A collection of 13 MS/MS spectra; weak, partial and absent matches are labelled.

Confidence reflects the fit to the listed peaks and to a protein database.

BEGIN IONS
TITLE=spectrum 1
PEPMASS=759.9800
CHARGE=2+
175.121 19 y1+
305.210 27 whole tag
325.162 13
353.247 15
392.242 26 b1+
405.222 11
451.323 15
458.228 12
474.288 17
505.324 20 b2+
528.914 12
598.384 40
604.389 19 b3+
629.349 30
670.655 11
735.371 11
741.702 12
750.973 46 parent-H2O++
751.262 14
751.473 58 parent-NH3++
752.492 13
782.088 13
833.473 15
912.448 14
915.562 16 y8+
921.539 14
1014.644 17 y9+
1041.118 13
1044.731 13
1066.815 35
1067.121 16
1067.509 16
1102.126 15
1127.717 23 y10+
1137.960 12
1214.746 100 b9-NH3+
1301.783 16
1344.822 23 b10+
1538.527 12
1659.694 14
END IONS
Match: [iTRAQ8plex]-SIVNSIISLIR
How sure: probable

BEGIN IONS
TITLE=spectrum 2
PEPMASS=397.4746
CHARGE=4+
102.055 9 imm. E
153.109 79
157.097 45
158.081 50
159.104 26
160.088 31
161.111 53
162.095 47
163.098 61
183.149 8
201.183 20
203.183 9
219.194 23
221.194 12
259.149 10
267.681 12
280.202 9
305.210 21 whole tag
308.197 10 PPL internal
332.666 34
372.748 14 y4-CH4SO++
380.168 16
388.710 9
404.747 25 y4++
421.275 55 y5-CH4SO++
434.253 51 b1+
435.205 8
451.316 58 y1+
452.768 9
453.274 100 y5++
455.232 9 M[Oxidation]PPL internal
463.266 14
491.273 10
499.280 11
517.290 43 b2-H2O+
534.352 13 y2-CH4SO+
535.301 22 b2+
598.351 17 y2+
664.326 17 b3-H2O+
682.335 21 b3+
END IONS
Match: [iTRAQ8plex]-ETM[Oxidation]PPLM[Oxidation]K[iTRAQ8plex]
How sure: confident

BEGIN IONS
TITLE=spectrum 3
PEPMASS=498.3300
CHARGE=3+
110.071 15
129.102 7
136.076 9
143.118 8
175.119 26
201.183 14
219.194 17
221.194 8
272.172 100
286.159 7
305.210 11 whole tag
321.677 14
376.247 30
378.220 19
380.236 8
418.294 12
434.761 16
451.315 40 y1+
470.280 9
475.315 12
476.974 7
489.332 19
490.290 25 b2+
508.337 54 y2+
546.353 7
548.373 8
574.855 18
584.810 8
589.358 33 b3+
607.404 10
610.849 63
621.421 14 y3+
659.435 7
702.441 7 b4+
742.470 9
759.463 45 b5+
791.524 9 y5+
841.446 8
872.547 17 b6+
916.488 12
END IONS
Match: [iTRAQ8plex]-GQVIGLLGK[iTRAQ8plex]
How sure: confident

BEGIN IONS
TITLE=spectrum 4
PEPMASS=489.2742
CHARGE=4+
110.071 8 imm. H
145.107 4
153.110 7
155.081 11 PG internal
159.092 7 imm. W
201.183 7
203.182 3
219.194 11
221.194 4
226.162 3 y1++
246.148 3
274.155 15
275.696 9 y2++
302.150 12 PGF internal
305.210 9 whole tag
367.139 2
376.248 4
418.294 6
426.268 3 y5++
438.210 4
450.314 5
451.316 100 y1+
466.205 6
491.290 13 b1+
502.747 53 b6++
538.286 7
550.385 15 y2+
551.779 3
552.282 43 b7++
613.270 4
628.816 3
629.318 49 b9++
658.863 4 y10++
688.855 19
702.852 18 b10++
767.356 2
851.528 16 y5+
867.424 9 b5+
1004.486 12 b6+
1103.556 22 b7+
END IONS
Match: [iTRAQ8plex]-WFGGDHVPGFVK[iTRAQ8plex]
How sure: confident

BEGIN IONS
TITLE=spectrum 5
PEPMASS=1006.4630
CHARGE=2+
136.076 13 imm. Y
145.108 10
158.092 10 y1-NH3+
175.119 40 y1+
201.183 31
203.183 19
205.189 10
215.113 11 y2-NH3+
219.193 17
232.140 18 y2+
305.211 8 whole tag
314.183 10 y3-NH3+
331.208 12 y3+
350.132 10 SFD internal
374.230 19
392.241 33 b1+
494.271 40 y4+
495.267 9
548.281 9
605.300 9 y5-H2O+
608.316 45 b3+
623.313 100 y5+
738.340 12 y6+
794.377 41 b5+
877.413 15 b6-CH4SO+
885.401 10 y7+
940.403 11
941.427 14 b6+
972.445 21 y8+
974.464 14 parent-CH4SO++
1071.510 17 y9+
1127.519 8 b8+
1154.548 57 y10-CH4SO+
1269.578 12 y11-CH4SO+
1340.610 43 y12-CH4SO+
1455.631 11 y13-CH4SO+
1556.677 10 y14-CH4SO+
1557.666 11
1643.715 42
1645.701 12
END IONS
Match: [iTRAQ8plex]-STDADM[Oxidation]VSFDEYVGR
How sure: confident

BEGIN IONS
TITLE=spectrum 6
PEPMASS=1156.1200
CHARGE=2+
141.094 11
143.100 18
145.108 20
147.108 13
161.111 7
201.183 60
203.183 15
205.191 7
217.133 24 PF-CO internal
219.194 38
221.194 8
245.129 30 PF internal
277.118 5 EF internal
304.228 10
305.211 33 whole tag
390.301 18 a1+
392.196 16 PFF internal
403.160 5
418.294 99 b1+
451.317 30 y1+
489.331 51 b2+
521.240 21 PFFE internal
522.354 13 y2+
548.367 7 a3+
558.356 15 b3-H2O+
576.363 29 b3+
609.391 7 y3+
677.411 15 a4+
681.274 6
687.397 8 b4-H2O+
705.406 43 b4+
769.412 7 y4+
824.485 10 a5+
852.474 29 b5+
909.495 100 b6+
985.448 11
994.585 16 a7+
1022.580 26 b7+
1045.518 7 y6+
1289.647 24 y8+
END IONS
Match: [iTRAQ8plex]-LASEFGIPFFEC[Carbamidomethyl]SAK[iTRAQ8plex]
How sure: confident

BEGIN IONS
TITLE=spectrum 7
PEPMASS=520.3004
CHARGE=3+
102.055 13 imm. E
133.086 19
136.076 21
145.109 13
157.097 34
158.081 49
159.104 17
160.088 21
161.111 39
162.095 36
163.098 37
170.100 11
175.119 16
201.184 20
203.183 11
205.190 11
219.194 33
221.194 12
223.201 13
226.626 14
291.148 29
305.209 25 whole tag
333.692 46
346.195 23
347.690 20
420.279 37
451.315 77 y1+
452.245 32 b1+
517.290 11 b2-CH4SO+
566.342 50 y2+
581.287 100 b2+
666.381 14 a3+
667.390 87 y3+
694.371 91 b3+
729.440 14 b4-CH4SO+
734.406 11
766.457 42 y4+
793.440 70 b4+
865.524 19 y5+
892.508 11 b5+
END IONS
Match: [iTRAQ8plex]-M[Oxidation]EIVVTDK[iTRAQ8plex]
How sure: confident

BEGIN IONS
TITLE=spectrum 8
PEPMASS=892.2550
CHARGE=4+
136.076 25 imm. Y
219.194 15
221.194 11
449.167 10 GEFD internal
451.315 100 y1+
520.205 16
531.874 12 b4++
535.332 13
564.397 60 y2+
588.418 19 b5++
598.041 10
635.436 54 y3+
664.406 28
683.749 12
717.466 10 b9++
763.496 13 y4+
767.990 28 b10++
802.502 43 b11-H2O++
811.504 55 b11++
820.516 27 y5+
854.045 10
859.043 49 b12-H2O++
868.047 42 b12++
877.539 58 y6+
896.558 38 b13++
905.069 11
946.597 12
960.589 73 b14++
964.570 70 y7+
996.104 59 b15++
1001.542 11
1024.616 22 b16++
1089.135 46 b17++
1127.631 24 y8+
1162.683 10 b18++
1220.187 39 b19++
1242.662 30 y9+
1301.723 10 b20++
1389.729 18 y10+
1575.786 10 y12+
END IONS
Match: [iTRAQ8plex]-K[iTRAQ8plex]VLLLGSGGTSIGQAGEFDYSGGQAIK[iTRAQ8plex]
How sure: confident

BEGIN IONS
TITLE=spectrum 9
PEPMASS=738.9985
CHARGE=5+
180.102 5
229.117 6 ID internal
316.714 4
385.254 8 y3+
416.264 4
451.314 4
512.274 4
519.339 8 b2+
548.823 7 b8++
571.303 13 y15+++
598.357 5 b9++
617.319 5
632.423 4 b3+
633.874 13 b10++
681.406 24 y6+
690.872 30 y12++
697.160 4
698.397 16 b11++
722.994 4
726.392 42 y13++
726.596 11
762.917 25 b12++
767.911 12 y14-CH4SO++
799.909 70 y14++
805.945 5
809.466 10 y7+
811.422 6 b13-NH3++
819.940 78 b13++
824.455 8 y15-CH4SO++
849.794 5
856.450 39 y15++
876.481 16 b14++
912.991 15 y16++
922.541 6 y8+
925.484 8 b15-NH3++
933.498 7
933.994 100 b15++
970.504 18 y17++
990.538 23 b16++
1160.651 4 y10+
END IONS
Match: [iTRAQ8plex]-TLLQAGAHVAEENIDILM[Oxidation]AGYTHLQPAQPIR
How sure: confident

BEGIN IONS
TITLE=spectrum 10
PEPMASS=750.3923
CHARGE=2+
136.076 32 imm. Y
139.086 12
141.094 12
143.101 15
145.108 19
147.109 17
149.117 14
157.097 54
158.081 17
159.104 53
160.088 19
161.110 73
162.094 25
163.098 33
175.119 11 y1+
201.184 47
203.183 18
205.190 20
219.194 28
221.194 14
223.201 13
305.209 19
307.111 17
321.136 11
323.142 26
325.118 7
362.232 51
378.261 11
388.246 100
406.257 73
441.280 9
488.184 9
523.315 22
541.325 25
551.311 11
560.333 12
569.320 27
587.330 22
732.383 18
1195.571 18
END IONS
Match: [iTRAQ8plex]-SSYAGEVAQQR
How sure: possible

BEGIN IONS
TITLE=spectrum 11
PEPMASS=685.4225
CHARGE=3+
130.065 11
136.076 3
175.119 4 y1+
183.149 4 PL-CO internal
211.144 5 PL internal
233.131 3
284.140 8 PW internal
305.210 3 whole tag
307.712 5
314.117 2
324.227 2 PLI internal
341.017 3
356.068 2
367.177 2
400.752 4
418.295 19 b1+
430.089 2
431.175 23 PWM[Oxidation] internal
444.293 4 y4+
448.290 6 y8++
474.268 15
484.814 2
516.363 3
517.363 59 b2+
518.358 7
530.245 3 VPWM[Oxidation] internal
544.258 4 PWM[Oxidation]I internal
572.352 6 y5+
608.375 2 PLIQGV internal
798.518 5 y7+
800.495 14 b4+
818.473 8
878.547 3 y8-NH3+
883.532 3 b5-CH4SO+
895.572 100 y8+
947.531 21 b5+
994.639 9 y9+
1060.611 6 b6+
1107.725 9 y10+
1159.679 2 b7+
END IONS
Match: [iTRAQ8plex]-IVPWM[Oxidation]IVPLIQGVLR
How sure: confident

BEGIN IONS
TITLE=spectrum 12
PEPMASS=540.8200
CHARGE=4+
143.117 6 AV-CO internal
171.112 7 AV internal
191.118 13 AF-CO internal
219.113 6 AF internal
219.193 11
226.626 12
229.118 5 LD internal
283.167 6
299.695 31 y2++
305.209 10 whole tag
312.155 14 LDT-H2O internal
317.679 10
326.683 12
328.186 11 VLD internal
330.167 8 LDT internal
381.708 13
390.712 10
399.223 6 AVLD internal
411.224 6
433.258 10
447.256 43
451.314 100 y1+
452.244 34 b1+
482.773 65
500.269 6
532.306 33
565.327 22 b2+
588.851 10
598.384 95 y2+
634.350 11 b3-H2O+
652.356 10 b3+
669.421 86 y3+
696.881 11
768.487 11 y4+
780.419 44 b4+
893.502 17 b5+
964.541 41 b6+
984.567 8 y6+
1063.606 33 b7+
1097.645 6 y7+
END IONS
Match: [iTRAQ8plex]-M[Oxidation]LSQIAVLDTVAFK[iTRAQ8plex]
How sure: confident

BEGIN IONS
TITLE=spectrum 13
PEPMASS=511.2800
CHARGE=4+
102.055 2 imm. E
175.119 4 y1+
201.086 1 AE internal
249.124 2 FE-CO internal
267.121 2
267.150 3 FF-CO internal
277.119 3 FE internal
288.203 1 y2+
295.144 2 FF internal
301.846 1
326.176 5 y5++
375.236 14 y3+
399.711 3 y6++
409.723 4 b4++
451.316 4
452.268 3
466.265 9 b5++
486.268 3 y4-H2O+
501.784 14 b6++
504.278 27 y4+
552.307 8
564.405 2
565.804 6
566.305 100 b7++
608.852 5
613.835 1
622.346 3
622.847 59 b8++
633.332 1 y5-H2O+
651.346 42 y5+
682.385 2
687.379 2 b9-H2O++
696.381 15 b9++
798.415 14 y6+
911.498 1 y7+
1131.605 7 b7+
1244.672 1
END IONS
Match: [iTRAQ8plex]-NRDQIAEIFFESIR
How sure: confident

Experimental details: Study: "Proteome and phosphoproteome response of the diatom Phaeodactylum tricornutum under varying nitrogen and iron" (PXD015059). Source organism: Phaeodactylum tricornutum. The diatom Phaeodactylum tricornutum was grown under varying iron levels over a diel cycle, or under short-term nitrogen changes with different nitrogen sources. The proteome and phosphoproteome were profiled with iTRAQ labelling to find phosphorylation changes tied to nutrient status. Enzyme: trypsin. Spectra were acquired on LTQ Orbitrap Velos.